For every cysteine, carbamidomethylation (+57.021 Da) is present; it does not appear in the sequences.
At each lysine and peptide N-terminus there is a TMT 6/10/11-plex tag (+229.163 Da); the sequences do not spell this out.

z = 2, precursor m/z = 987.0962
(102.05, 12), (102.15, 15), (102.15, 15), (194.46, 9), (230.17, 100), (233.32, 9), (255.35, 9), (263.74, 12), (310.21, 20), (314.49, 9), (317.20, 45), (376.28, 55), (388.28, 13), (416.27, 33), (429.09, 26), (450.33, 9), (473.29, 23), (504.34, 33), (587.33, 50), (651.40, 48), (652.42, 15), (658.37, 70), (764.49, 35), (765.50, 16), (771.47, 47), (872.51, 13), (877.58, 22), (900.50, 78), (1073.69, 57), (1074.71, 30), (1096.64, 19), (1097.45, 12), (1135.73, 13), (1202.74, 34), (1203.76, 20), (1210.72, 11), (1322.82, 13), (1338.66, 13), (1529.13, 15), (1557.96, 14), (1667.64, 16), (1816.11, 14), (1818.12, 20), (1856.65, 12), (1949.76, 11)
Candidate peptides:
  SVGNAIEPVILFQK (high, 99%)
PTMs: only the fixed ones | Precursor error: +0.8 ppm | Share of listed intensity explained: 65% | Backbone bonds with an ion: 12 of 13 | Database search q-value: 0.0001 | Protein's organism: Rattus norvegicus | Order not fixed by the main ion series: P8-V9
Peak annotations:
cleaved tag 230.17
internal-PVI 310.21
b1 317.20
y1 376.28
a2 388.28
b2 416.27
b3 473.29
y2 504.34
b4 587.33
y3 651.40
b5 658.37
y4 764.49
b6 771.47
y5 877.58
b7 900.50
y7 1073.69
y8 1202.74

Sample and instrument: The analysed material came from Rattus norvegicus. Sample details: strain: INS-1E; material: cell lysate; medium: Krebs-Ringer bicarbonate HEPES buffer; multiplexed conditions: high glucose 16.7 mM and low glucose 2.5 mM at 5, 30 and 60 min. Peptides were produced with trypsin as the protease. What were the spectra measured on? LTQ Orbitrap Elite.